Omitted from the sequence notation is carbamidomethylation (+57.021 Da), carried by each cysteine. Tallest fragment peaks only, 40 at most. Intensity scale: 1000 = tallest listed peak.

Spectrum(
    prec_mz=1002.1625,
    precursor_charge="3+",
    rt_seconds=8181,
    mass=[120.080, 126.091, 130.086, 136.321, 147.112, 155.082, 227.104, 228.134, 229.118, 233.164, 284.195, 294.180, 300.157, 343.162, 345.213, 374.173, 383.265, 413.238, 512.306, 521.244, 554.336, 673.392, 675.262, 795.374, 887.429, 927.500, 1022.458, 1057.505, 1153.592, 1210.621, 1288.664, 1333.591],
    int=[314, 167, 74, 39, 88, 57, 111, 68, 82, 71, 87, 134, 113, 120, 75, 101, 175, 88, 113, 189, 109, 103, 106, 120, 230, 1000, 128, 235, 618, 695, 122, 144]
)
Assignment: VLK(ac)EMEDLGFTDFNLGPEPEFFLFK [very low, 35%] / other [medium, 65%]
Neutral mass: 3003.466 Da
Identified fragments: immonium F 120.080, immonium K(ac)-17 126.091, y1-17 130.086, y1 147.112, internal GP 155.082, internal PE 227.104, internal NL 228.134, internal DL 229.118, internal LK(ac) 284.195, y2 294.180, internal K(ac)E 300.157, internal PEF 374.173, b3 383.265, internal LK(ac)E 413.238, b4 512.306, y4 554.336, b7 887.429, y7 927.500, b9 1057.505, y9 1153.592, y10 1210.621

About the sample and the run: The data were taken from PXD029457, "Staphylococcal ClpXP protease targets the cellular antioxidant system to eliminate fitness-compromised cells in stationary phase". Species: Staphylococcus aureus. The study asks how Staphylococcus aureus maintains population fitness in stationary phase after growth with excess glucose, proposing that acetate-induced protein damage triggers ClpXP-dependent cell death by degrading antioxidant capacity. Proteomes of a clpP mutant and wild type were compared in stationary phase, with three biological replicates per group. Digest: trypsin. Acquisition instrument: Orbitrap Fusion Lumos.